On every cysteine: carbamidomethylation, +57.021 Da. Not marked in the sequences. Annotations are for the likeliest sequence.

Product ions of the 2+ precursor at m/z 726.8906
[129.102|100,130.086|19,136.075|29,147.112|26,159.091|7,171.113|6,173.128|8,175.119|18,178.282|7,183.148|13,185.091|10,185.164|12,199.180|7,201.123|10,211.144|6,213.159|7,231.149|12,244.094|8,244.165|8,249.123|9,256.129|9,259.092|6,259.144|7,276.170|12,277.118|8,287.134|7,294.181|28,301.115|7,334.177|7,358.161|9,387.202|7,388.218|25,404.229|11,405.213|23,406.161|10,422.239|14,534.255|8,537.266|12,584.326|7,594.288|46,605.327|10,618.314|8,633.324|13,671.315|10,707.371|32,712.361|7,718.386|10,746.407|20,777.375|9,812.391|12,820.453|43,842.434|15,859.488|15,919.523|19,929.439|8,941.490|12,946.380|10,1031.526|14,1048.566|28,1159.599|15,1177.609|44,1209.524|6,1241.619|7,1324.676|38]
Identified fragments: 147.112 -> y1+ +K; 294.181 -> y2+ +F; 422.239 -> y3+ +Q; 537.266 -> y4+ +D; 594.288 -> y5+ +G; 707.371 -> y6+ +L; 820.453 -> y7+ +L; 919.523 -> y8+ +V; 1048.566 -> y9+ +E; 1177.609 -> y10+ +E; 1324.676 -> y11+ +F; 276.170 -> b2+ +KF; 405.213 -> b3+ +E; 534.255 -> b4+ +E; 633.324 -> b5+ +V; 746.407 -> b6+ +L; 859.488 -> b7+ +L; 1159.599 -> b10+ +GDQ; 129.102 -> y1-H2O+; 130.086 -> y1-NH3+; 404.229 -> y3-H2O+; 259.144 -> b2-NH3+; 387.202 -> b3-H2O+; 605.327 -> a5+; 171.113 -> int LG; 185.164 -> int VL-CO; 213.159 -> int VL; 244.094 -> int DQ; 249.123 -> int FE-CO; 259.092 -> int EE; 277.118 -> int FE; 301.115 -> int GDQ; 358.161 -> int EEV; 406.161 -> int FEE
Interpretation: KFEEVLLGDQFK
Assignment confidence: very strong
Could also be: -
Modified residues: none
Elemental formula: C68H105N15O20
Intensity explained: 68%
Backbone bonds with an ion: 11 of 11
Order not fixed by the main ion series: none

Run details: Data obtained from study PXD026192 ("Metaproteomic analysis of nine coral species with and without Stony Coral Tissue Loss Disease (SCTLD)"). Sample conditions: organism: Dichocoenia stokesii; material: coral nubbin (tissue with skeleton). The protein sample was treated with trypsin for digestion. Run on Orbitrap Fusion Lumos.